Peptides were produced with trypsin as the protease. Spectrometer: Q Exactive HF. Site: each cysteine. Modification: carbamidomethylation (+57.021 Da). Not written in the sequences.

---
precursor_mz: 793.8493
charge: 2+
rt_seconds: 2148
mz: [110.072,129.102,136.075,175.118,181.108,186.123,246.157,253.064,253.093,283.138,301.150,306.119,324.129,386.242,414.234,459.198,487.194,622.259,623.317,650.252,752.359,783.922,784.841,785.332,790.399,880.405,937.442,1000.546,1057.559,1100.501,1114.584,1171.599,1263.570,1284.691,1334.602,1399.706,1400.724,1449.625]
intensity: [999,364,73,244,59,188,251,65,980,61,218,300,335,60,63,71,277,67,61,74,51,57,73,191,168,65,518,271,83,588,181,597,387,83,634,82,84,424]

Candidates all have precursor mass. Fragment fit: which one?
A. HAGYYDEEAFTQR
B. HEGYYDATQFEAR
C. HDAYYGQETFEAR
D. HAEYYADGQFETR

C fits best.

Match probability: 99%
Peak labels: [(110.072, "imm H"), (136.075, "imm Y"), (175.118, "y1"), (246.157, "y2"), (253.093, "b2"), (306.119, "b3-H2O"), (324.129, "b3"), (459.198, "a4"), (487.194, "b4"), (622.259, "a5"), (623.317, "y5"), (650.252, "b5"), (752.359, "y6"), (784.841, "precursor-H2O 2+"), (785.332, "precursor-NH3 2+"), (880.405, "y7"), (937.442, "y8"), (1100.501, "y9"), (1263.570, "y10"), (1334.602, "y11"), (1449.625, "y12")]
Likely also present: GKDIGGGPISSAQLER/2 at m/z 792.92, with b2 186.123, b3 301.150, b4 414.234, y9 1000.546, y10 1057.559, y11 1114.584, y12 1171.599, y13 1284.691